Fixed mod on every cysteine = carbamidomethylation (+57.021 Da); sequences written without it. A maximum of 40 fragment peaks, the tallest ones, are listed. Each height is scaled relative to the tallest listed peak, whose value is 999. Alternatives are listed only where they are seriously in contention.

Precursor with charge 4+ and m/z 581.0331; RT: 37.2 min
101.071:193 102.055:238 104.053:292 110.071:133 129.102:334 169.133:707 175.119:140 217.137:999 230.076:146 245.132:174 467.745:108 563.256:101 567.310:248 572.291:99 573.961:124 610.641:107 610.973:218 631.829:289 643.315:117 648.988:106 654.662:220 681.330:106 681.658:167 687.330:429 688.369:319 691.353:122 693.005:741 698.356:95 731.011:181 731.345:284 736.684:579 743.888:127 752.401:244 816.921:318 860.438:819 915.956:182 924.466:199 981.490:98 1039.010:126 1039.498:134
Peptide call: IMDNQSEQLEGKEKKQMER, firm, 99%
Elemental formula: C94H161N29O35S2 | Monoisotopic mass: 2320.1151 Da | Mass error: -5.1 ppm | Intensity explained: 68% | Cleavages seen: 13 of 18 | Neutral mass: 2320.103 Da | Stretches of unproven order: G11-K14, Q16-E18
Peaks accounted for: imm. Q 101.071 | imm. E 102.055 | imm. M 104.053 | y1 175.119 | a2 217.137 | int(DN) 230.076 | b2 245.132 | y4 563.256 | y9++ 567.310 | y14+++ 573.961 | y10++ 631.829 | y16+++ 654.662 | y11++ 688.369 | y5 691.353 | y17+++ 693.005 | y18+++ 736.684 | y12-NH3++ 743.888 | y12++ 752.401 | y13++ 816.921 | y14++ 860.438 | y15-NH3++ 915.956 | y15++ 924.466 | y16++ 981.490 | y17++ 1039.010

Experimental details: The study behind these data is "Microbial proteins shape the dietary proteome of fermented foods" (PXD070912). Experimental condition: material: tempeh; extract: SDS lysate, S-Trap tryptic peptides. Digestion was done with trypsin. Instrument: Orbitrap Exploris 480, HCD.